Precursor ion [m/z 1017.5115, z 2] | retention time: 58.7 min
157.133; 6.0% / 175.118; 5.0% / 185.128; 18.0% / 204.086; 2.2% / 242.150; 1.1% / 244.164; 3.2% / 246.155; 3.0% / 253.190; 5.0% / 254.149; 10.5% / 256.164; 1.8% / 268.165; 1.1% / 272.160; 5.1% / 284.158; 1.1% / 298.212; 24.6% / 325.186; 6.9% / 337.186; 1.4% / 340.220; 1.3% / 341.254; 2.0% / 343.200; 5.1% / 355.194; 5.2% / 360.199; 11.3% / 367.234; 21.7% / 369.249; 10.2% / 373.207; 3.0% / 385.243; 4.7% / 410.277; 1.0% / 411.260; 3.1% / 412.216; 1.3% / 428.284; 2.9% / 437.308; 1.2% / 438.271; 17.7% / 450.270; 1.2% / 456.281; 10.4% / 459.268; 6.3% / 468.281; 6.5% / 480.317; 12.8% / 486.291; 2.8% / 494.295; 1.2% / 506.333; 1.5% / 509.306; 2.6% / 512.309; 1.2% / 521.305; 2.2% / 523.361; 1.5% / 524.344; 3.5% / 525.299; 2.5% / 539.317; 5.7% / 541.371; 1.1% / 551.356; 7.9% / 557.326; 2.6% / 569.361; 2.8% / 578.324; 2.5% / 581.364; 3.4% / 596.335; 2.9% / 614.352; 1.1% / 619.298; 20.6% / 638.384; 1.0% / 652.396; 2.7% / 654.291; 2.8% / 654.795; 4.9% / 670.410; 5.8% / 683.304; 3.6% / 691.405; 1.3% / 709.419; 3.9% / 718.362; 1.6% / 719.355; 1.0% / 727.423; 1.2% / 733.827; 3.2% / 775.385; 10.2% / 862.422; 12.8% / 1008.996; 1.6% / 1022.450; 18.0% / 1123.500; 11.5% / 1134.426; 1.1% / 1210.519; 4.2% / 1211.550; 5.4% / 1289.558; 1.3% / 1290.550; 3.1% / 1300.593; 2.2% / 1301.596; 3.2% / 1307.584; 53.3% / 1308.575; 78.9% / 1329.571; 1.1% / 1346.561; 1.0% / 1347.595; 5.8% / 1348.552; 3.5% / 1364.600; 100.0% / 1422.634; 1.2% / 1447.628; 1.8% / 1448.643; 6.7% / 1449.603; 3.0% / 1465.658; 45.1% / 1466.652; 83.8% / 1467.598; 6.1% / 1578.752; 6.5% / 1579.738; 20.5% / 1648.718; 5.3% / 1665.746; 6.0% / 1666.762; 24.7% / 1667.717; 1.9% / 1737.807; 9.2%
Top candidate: ALLASLTGPSTC[+57.0215]SGVC[+57.0215]VNAR (99%)
PTMs: carbamidomethylation on C12 and carbamidomethylation on C16 | Theoretical neutral mass: 2033.0034 Da | Matched intensity: 56% | From protein: Uncharacterized protein (SMACR_08662, A0A8S8ZLD6) | Organism: Sordaria macrospora | Order not fixed by the main ion series: A1-L2
Identified fragments:
1364.600: y13
1307.584: y12
1465.658: y14
298.212: b3
619.298: y5
185.128: b2
1022.450: y9
438.271: b5-H2O
862.422: y8
1123.500: y10
360.199: y3
254.149: int. LAS-H2O
456.281: b5
369.249: b4
775.385: y7
551.356: b6-H2O
1448.643: y14-NH3
1578.752: y15
459.268: y4
1665.746: y16
157.133: a2
1347.595: y13-NH3
670.410: b7
1648.718: y16-NH3
272.160: int. LAS
175.118: y1
385.243: int. LLAS
1210.519: y11
709.419: b8-H2O
1290.550: y12-NH3
373.207: int. ASLT
246.155: y2
428.284: a5
569.361: b6
654.291: y12^2
652.396: b7-H2O
341.254: a4
1447.628: y14-H2O
1008.996: precursor-NH3^2
718.362: y6
1289.558: y12-H2O
727.423: b8
541.371: a6

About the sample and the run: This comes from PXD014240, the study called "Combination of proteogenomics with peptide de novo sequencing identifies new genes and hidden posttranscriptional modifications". The sample originates from Sordaria macrospora. Sample details: strain: R19027 (wild type); genotype: wild type; genome: PRJNA391581; material: mycelium; time: 7 days; medium: BMM liquid medium; method: trypsin digestion, pH 8. Proteins were digested with trypsin.